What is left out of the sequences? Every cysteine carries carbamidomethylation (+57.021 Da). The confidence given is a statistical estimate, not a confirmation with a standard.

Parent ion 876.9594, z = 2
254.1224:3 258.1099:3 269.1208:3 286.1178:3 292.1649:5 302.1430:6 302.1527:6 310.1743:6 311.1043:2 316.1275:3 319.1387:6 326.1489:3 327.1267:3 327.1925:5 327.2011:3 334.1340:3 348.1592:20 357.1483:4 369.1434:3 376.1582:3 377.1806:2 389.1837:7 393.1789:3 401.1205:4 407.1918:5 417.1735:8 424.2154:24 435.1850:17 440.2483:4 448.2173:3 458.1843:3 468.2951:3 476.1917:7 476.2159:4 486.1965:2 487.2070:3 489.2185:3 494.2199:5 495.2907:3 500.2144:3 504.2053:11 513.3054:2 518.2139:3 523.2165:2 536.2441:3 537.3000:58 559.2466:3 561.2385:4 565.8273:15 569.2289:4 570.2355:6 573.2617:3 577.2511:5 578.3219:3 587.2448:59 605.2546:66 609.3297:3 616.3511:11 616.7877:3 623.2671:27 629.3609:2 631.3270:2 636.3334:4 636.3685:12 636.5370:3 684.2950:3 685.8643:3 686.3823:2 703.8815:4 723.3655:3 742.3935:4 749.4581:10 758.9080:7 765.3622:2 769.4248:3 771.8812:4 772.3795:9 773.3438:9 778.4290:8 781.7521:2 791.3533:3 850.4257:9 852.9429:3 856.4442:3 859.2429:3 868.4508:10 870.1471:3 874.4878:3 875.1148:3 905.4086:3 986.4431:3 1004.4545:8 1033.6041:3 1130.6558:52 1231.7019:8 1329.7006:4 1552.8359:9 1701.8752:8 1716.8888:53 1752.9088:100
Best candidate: EAFSSTPANVLVLNYK
Chance of being right: 99%
Error: -2.9 ppm | Matched intensity: 58% | Protein: Glycosyl hydrolase (Amuc_1120, B2UR61) | Position in protein: 169-184 | Observed mass: 1751.904 Da | Residues the ladder does not order: E1-A2, Y15-K16
Interpreted peaks: 292.16 [y2-H2O] | 310.17 [y2] | 327.20 [int NVL] | 348.16 [b3] | 407.19 [y3-NH3] | 417.17 [b4-H2O] | 424.22 [y3] | 435.19 [b4] | 495.29 [int PANVL] | 504.21 [b5-H2O] | 537.30 [y4] | 565.83 [y10(2+)] | 605.25 [b6-H2O] | 616.35 [y11(2+)] | 623.27 [b6] | 636.37 [y5] | 749.46 [y6] | 773.34 [b8-H2O] | 791.35 [b8] | 868.45 [parent-NH3(2+)] | 905.41 [b9] | 986.44 [b10-H2O] | 1004.45 [b10] | 1033.60 [y9] | 1130.66 [y10] | 1231.70 [y11] | 1329.70 [b13] | 1552.84 [y14] | 1752.91 [parent]

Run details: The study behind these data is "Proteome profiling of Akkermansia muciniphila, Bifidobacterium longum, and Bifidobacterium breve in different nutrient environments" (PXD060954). Organism: Akkermansia muciniphila ATCC BAA-835. The sample: strain: ATCC BAA-835; treatment: monoculture; medium: BHI base medium; material: cell pellet; time: 24 h. The protease used was trypsin. Instrument used: timsTOF Pro.